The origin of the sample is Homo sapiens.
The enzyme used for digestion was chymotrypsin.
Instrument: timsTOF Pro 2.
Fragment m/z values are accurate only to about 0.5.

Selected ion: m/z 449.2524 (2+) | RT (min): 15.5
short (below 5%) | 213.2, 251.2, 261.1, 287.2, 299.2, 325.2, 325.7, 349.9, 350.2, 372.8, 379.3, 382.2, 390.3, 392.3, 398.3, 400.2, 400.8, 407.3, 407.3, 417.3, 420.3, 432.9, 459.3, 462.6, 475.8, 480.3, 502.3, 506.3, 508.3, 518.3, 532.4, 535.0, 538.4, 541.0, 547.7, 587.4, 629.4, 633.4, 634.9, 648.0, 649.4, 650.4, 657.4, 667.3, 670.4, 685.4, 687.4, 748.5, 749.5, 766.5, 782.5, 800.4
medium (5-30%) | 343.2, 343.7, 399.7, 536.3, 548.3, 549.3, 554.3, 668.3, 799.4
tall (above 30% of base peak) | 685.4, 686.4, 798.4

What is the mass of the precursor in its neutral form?
From (m/z − 1.00728) × 2 we get 896.490 Da.

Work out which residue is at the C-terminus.
Methionine, written M.

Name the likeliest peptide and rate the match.
VLHRLEM
Certainty: 0.99

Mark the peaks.
m/z 392.3: y3
m/z 548.3: y4
m/z 685.4: y5
m/z 343.2: y5^2+
m/z 798.4: y6
m/z 399.7: y6^2+
m/z 506.3: b4
m/z 748.5: b6
m/z 668.3: y5-NH3
m/z 549.3: y4 isotope
m/z 799.4: y6 isotope

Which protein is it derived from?
Cyclic nucleotide-gated channel beta-1 (CNGB1, Q14028), residues 259 to 265.